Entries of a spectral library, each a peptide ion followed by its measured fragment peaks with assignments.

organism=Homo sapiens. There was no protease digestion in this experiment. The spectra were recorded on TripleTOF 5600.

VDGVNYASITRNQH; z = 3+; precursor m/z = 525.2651
110.072 ... 15.6 immonium H
136.077 ... 15.3 immonium Y
156.076 ... 24.1 y1
169.097 ... 16.4
187.109 ... 22.7 a2
215.104 ... 43.6 b2
226.123 ... 12.0
250.119 ... 32.3 int. NY-CO
271.140 ... 15.1 int. GVN
272.123 ... 32.6 b3
278.112 ... 18.8 int. NY
325.188 ... 26.7
343.202 ... 12.8
349.157 ... 9.6
463.750 ... 14.5 y8²⁺
519.262 ... 23.6 p-H2O³⁺
545.275 ... 20.7 y9²⁺
554.279 ... 9.9 y4
602.300 ... 77.7 y10²⁺
651.837 ... 11.0 y11²⁺
655.328 ... 38.6 y5
680.347 ... 100.0 y12²⁺
718.387 ... 20.8
737.858 ... 84.5 y13²⁺
768.410 ... 28.2 y6
789.414 ... 22.1
838.423 ... 12.2 y7-NH3
855.436 ... 83.7 y7
855.461 ... 61.1
926.478 ... 80.1 y8
926.501 ... 59.6
1048.520 ... 16.0
1089.524 ... 17.3
1089.548 ... 25.3 y9
1203.581 ... 30.5 y10
1203.609 ... 24.0
1204.647 ... 10.6
1319.638 ... 14.0
1342.694 ... 10.1
1456.702 ... 26.7 y13-H2O
How sure: 0.99